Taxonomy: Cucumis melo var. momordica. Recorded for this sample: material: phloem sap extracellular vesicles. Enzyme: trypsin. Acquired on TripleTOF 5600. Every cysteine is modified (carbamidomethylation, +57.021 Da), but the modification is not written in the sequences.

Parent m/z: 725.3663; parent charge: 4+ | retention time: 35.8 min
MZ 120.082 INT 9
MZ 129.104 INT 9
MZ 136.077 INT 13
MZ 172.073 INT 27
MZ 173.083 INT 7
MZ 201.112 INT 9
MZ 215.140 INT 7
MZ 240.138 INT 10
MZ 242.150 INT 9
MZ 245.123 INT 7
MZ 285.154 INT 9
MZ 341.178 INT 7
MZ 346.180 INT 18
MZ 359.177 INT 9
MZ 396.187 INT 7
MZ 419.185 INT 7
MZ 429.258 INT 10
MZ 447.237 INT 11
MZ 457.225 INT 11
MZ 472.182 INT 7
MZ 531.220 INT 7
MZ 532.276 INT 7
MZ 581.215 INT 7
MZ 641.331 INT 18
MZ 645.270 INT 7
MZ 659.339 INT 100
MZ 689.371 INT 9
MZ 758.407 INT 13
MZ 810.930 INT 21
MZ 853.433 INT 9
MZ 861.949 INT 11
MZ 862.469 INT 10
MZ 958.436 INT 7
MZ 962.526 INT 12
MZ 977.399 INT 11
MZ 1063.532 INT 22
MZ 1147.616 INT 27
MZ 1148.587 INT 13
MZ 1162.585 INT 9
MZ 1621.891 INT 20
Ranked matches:
  GNLQYSSDQALTPFTKFEIVPDKDGK (0.60)
  other (0.40)
Measured neutral mass: 2897.436 Da
Fragment assignments:
659.339  y6
172.073  b2
1147.616  y10
810.930  y14(2+)
346.180  internal TPF
641.331  y6-H2O
136.077  Imm-Y
758.407  y7
120.082  Imm-F
129.104  y1-H2O
242.150  internal LQ
285.154  b3
215.140  internal LT
396.187  b4-NH3